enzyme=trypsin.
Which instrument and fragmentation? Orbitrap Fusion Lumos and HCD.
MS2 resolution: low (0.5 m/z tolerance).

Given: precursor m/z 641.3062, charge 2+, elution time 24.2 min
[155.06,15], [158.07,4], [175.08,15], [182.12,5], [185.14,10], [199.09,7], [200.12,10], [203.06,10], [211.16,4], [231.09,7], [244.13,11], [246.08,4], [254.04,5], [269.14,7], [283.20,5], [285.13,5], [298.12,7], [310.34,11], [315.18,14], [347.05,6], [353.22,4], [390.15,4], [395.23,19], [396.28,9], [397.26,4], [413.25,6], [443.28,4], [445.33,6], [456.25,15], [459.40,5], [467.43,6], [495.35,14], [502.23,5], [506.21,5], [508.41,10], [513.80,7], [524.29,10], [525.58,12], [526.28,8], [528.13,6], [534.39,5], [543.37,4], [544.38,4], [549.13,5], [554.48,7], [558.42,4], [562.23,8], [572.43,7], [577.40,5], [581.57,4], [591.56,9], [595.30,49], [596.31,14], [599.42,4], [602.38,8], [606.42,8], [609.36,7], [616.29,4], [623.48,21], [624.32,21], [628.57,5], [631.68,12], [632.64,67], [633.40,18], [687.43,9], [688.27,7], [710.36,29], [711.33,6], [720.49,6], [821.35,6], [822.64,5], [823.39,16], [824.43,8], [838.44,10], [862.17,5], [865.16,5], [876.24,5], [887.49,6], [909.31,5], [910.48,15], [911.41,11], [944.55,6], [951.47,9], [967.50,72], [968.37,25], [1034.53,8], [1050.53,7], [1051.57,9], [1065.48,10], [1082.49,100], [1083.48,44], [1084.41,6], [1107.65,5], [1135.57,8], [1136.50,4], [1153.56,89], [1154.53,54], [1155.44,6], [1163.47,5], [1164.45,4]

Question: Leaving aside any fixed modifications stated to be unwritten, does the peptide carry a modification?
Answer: No.

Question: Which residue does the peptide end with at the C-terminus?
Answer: Residue: arginine (R).

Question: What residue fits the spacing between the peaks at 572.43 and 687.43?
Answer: Difference 115.00, in line with aspartate (D) (residue mass 115.03).

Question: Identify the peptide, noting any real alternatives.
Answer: KADGSLDAEGYR (firm)

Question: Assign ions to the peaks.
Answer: 1082.49 [y10], 1153.56 [y11], 967.50 [y9], 632.64 [parent-H2O^2], 1154.53 [y11+i], 595.30 [y5], 1083.48 [y10+i], 710.36 [y6], 968.37 [y9+i], 395.23 [y3], 823.39 [y7], 910.48 [y8], 175.08 [y1], 315.18 [b3], 596.31 [y5+i], 911.41 [y8+i], 1065.48 [y10-NH3], 524.29 [y4], 200.12 [b2], 687.43 [b7], 1135.57 [y11-H2O], 824.43 [y7+i], 298.12 [b3-NH3], 572.43 [b6], 711.33 [y6+i], 887.49 [b9], 944.55 [b10], 182.12 [b2-H2O], 1107.65 [b11], 506.21 [y4-H2O], 158.07 [y1-NH3]

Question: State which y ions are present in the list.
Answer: y1, y3, y4, y5, y6, y7, y8, y9, y10 and y11.

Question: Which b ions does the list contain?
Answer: b2, b3, b6, b7, b9, b10 and b11.

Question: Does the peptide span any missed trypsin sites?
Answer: The count is 1, after K1.